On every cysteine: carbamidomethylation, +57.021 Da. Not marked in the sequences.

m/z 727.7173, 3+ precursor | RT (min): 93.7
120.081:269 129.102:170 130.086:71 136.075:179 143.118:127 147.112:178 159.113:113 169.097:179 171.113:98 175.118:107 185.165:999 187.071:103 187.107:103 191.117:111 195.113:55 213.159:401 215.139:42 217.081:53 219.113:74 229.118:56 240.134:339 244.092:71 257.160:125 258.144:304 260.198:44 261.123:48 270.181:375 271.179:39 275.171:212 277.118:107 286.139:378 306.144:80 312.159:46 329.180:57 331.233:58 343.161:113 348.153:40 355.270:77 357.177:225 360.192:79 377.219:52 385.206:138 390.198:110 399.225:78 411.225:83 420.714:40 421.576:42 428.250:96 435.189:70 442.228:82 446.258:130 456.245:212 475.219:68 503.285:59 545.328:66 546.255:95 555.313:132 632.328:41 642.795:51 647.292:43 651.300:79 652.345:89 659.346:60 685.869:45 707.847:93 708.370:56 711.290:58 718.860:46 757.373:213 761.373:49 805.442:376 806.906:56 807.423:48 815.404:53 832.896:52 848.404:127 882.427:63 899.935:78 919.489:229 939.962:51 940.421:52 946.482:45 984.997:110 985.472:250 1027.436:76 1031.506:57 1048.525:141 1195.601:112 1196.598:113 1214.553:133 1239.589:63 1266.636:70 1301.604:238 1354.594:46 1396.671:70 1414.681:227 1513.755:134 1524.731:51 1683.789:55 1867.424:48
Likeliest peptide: IVGIDAVVLSTQH(ox)AEEIDQK
Confidence: very weak, 35%
Neutral mass: 2180.130 Da
Annotation: {"y1-H2O": 129.102, "y1-NH3": 130.086, "y1": 147.112, "a2": 185.165, "b2": 213.159, "y2-H2O": 257.160, "y2-NH3": 258.144, "b3": 270.181, "y2": 275.171, "int GID": 286.139, "int IDQ": 357.177, "int VGID": 385.206, "y3": 390.198, "int IDAV": 399.225, "y4": 503.285, "y5": 632.328, "y11-NH3++": 642.795, "y11++": 651.300, "y12++": 707.847, "y13++": 757.373, "y6": 761.373, "y14++": 806.906, "y16++": 899.935, "y18++": 984.997, "y8": 985.472, "y10": 1214.553, "y11": 1301.604, "y12-H2O": 1396.671, "y12": 1414.681, "y13": 1513.755}

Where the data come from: Proteolysis: trypsin. The measurements used Q Exactive as the mass spectrometer and HCD for fragmentation.